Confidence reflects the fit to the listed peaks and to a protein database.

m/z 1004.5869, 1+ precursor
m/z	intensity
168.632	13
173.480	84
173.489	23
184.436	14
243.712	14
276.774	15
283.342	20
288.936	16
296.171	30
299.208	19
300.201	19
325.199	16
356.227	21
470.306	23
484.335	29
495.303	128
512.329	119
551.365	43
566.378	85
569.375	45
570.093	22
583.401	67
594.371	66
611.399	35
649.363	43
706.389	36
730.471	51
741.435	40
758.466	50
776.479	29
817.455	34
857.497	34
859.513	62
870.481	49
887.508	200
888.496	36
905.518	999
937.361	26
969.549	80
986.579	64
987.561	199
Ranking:
* GLKGRVFEV, 99%
Mods: none; Share of listed intensity explained: 44%; Backbone bonds with an ion: 6 of 8; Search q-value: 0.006; Order not fixed by the main ion series: G1-K3
Fragment assignments: 649.363 = y5 | 706.389 = y6 | 299.208 = b3 | 356.227 = b4 | 512.329 = b5 | 611.399 = b6 | 758.466 = b7 | 887.508 = b8 | 817.455 = y7-NH3 | 495.303 = b5-NH3 | 594.371 = b6-NH3 | 741.435 = b7-NH3 | 870.481 = b8-NH3 | 484.335 = a5 | 583.401 = a6 | 730.471 = a7 | 859.513 = a8 | 986.579 = precursor-H2O | 987.561 = precursor-NH3

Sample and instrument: Species of origin: Homo sapiens. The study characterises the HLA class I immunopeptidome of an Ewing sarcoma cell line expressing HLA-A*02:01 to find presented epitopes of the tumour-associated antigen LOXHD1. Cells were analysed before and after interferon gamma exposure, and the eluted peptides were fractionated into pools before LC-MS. Experimental condition: run type: fraction series; strain: SK-N-MC expressing HLA-A*02:01; material: cells; health: Ewing sarcoma; treatment: untreated; extract: HLA class I peptides (bb7.2 immunoprecipitation); fraction: 9. Note that the peptides were measured with no protease digestion. MS used: Orbitrap Fusion.